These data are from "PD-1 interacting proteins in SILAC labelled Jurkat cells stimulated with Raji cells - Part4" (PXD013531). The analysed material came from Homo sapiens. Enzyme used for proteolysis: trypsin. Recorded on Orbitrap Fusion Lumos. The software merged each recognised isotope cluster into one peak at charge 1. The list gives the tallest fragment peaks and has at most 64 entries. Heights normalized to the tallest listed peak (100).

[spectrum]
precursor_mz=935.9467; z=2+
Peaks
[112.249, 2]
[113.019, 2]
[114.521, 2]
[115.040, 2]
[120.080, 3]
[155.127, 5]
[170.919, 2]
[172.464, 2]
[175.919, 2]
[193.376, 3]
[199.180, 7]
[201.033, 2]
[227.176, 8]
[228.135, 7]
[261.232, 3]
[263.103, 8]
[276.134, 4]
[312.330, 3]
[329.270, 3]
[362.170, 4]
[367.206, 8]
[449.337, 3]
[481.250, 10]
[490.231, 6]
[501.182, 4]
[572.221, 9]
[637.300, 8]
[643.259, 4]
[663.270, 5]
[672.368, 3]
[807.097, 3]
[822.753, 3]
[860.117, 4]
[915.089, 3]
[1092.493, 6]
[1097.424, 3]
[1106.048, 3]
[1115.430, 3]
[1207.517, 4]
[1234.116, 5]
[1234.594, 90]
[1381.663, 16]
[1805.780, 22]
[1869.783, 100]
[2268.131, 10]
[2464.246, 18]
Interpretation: FDVQFPENNWINPDK[+8.0142]
Estimated probability: 99%
Modified residues: a heavy SILAC label on K15
Explained intensity: 37%
Cleavages seen: 7 of 14
Protein's organism: Homo sapiens
Order taken from the database: F1-D2, P6-I11, P13-D14
Annotation:
- 155.127: y1
- 367.206: y3
- 481.250: y4
- 1234.594: y10
- 1381.663: y11
- 263.103: b2
- 362.170: b3
- 490.231: b4
- 637.300: b5
- 120.080: Imm-F